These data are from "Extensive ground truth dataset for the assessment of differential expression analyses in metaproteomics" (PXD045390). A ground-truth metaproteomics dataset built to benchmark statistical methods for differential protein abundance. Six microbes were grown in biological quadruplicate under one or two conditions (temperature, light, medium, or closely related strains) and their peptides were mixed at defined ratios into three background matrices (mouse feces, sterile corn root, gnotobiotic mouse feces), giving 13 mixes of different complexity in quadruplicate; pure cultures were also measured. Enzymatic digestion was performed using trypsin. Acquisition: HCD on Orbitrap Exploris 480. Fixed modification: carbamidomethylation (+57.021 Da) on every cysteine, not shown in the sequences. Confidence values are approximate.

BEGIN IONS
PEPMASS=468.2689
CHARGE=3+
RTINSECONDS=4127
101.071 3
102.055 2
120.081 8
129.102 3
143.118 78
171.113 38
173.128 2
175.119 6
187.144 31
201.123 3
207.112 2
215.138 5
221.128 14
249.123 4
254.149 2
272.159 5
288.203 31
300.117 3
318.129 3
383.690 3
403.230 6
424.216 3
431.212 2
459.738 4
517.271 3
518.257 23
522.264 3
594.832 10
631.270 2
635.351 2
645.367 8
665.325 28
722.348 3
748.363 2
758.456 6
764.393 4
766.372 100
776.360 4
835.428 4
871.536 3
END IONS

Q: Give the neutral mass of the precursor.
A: Mass (neutral) 1401.785 Da, computed as (m/z − 1.00728) × 3.

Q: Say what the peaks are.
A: 102.055 = imm. E | 175.119 = y1 | 187.144 = a2 | 215.138 = b2 | 288.203 = y2 | 300.117 = int(STE-H2O) | 318.129 = int(STE) | 431.212 = int(LSTE) | 517.271 = y4 | 594.832 = y10^2 | 645.367 = y5 | 758.456 = y6 | 871.536 = y7

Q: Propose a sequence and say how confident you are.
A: TLSTELIKDNIR, high

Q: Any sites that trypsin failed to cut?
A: The missed-cleavage count is 1, with no cut after K8.